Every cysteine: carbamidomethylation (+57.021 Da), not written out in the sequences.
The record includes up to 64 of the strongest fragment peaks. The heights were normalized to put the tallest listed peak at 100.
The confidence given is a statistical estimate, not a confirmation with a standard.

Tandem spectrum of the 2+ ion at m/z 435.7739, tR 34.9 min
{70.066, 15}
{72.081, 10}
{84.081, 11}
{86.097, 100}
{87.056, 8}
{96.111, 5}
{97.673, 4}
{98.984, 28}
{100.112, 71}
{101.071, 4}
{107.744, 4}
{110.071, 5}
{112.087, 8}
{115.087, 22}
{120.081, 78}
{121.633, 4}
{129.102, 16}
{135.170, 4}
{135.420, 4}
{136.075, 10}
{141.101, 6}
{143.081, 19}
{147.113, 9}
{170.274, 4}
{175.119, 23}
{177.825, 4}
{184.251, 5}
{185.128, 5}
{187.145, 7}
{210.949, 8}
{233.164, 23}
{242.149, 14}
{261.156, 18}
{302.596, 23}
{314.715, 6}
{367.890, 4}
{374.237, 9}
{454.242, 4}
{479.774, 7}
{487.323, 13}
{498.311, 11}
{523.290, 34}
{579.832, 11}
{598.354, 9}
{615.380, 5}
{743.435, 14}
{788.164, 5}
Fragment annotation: y1 +K 147.113, y2 +N 261.156, y3 +L 374.237, y4 +I 487.323, y5 +Q 615.380, b2 +AA 143.081, y1-H2O 129.102, y5-NH3 598.354, a2 115.087, imm(K-NH3) 84.081, imm(L/I) 86.097, imm(N) 87.056, imm(Q) 101.071
Leading candidate: AALQILNK - 99%
Mods: none; Precursor mass error: -0.2 ppm; Intensity explained: 34%; Bond coverage: 6 of 7; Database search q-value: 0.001; Taxon: Aspergillus brasiliensis; Residues whose order the peaks leave open: none

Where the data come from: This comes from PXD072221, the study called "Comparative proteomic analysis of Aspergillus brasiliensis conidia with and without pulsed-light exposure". Origin (species): Aspergillus brasiliensis CBS 101740. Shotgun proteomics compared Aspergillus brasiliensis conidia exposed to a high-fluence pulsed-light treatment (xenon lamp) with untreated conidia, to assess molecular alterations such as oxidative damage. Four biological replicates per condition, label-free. Experimental condition: strain: CBS 101740; material: conidia; treatment: untreated control; dose: 0 J/cm2. The sample was digested using trypsin. For these measurements the instrument was Q Exactive HF.